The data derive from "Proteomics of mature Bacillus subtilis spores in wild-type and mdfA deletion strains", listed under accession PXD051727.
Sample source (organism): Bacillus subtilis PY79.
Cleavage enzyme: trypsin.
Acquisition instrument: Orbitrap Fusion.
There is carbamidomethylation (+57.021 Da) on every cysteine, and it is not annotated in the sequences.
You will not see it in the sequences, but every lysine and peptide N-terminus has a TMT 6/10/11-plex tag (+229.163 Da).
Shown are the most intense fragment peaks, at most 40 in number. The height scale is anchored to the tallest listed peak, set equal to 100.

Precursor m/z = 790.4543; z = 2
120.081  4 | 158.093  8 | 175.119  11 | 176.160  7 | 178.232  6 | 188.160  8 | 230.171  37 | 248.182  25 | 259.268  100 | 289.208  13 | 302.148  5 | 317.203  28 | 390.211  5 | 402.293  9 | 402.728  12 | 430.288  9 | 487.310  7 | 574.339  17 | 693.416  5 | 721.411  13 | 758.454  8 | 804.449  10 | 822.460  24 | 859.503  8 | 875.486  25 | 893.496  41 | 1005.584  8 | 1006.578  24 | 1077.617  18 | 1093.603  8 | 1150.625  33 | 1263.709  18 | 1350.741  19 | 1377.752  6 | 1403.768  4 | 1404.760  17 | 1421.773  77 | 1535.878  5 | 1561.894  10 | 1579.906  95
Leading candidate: SIGSFTALALASGR
How sure: 0.99
Theoretical neutral mass: 1578.8932 Da | Precursor mass error: +0.5 ppm | Bonds covered: 11 of 13 | Species: Bacillus subtilis | Residues whose order the peaks leave open: A11-G13
Peak assignments: imm F = 120.081; y1-NH3 = 158.093; y1 = 175.119; tag ion = 230.171; a1 = 289.208; y3-NH3 = 302.148; b1 = 317.203; y4 = 390.211; a2 = 402.293; b2 = 430.288; b3 = 487.310; b4 = 574.339; a5 = 693.416; b5 = 721.411; y8 = 758.454; b6-H2O = 804.449; b6 = 822.460; y9 = 859.503; b7-H2O = 875.486; b7 = 893.496; b8 = 1006.578; b9 = 1077.617; y11 = 1093.603; y12 = 1150.625; y13 = 1263.709; precursor = 1579.906